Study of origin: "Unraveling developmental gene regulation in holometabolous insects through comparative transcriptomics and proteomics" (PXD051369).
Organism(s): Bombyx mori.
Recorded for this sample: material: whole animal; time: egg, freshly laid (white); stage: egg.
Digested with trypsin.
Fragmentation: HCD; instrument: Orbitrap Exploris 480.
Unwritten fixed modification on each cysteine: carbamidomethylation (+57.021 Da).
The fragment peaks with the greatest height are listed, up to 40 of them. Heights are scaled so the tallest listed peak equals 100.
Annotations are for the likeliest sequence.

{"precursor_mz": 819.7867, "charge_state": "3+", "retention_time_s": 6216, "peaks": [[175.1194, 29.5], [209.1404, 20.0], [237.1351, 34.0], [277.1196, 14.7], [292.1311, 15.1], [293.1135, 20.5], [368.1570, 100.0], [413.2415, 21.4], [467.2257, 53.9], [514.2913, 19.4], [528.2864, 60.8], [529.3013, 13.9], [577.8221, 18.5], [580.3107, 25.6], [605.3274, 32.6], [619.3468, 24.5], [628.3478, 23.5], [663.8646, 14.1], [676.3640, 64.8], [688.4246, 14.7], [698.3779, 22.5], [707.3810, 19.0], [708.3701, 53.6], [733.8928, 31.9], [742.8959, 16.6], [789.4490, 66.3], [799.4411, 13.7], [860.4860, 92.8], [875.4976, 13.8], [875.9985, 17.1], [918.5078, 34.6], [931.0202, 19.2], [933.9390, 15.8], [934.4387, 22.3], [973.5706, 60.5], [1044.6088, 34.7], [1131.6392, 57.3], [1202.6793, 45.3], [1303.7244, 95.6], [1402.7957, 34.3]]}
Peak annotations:
175.12 → y1
605.33 → y5
676.36 → y6
789.45 → y7
860.49 → y8
973.57 → y9
1044.61 → y10
1131.64 → y11
1202.68 → y12
1303.72 → y13
1402.80 → y14
875.50 → y17++
368.16 → b3
467.23 → b4
580.31 → b5
708.37 → b6
918.51 → b8
528.29 → b9++
577.82 → b10++
628.35 → b11++
663.86 → b12++
707.38 → b13++
742.90 → b14++
799.44 → b15++
514.29 → y10-NH3++
931.02 → y18-NH3++
698.38 → b13-H2O++
733.89 → b14-H2O++
209.14 → HV-CO internal
237.14 → HV internal
876.00 → y17++ isotope
Candidate: TEHVLQPLHVTASALALATETVR
P(correct): 99%
Runners-up: nothing close
Elemental formula: C108H181N31O34
Bonds covered: 16 of 22
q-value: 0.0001
From protein: T-complex protein 1 subunit delta (692795, Q2F6C4)
Residues: 502-524